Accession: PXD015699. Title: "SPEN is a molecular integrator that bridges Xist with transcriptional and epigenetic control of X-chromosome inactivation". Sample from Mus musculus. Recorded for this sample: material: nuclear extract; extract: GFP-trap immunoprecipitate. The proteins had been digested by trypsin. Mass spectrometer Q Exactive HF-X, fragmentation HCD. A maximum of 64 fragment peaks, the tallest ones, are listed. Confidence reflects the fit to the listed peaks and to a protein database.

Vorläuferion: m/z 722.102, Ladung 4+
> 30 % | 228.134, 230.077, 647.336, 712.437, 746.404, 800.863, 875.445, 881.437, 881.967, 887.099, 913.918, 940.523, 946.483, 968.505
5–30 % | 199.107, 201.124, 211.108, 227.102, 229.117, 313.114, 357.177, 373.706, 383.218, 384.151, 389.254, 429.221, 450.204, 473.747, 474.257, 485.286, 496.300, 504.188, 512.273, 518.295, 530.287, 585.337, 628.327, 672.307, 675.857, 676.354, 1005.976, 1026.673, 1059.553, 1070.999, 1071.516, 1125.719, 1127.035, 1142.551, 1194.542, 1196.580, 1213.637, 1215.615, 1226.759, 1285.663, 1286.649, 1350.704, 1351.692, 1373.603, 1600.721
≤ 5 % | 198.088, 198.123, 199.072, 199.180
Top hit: VQEFEHVNGRWSMPELAEVEENKK
Estimated probability: 99%
Alternative assignments: none close
Modified residues: none | Formula: C126H193N35O41S | Calculated monoisotopic mass: 2884.3814 Da | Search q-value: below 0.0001 | Protein's organism: Mus musculus | Neutral mass: 2884.379 Da | Stretches of unproven order: V1-Q2, F4-R10, W11-M13, P14-E15, N22-K24
Matched peaks: y3 = 389.25; y4 = 518.30; y5 = 647.34; y6 = 746.40; y6(2+) = 373.71; y7 = 875.45; y8 = 946.48; y8(2+) = 473.75; y9(2+) = 530.29; y11 = 1285.66; y11(3+) = 429.22; b2 = 228.13; b3 = 357.18; b10 = 1196.58; b13 = 1600.72; b13(2+) = 800.86; b15(2+) = 913.92; b17(2+) = 1005.98; b2-NH3 = 211.11; internal-PE-CO = 199.11; internal-EV-CO = 201.12; internal-PE = 227.10; internal-EV = 229.12